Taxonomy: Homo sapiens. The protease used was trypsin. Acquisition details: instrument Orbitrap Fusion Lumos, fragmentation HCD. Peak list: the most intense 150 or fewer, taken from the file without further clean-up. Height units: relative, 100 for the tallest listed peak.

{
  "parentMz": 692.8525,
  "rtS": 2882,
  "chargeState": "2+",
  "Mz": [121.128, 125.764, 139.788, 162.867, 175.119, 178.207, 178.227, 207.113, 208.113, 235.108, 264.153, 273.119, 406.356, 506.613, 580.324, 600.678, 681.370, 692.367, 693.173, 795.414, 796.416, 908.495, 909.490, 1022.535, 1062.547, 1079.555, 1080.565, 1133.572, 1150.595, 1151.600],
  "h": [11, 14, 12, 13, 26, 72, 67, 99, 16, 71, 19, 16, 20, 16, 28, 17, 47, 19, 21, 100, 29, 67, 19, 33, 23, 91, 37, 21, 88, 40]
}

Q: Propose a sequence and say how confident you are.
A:
1. SFAGNLNTYK[GG]R 0.99

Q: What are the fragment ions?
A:
175.119  y1
207.113  a2
208.113  a2 isotope
235.108  b2
580.324  y3
681.370  y4
795.414  y5
796.416  y5 isotope
908.495  y6
1022.535  y7
1079.555  y8
1080.565  y8 isotope
1133.572  y9-NH3
1150.595  y9
1151.600  y9 isotope

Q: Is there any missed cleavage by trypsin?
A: The peptide contains none.

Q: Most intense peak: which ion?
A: The peak at m/z 795.414 is the ion y5, which here means the last 5 residues (NTYKR), charge 1+.

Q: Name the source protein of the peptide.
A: ATP-dependent 6-phosphofructokinase, platelet type (PFKP, Q01813), residues 386 to 396.

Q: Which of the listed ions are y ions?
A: y1, y3, y4, y5, y6, y7, y8 and y9.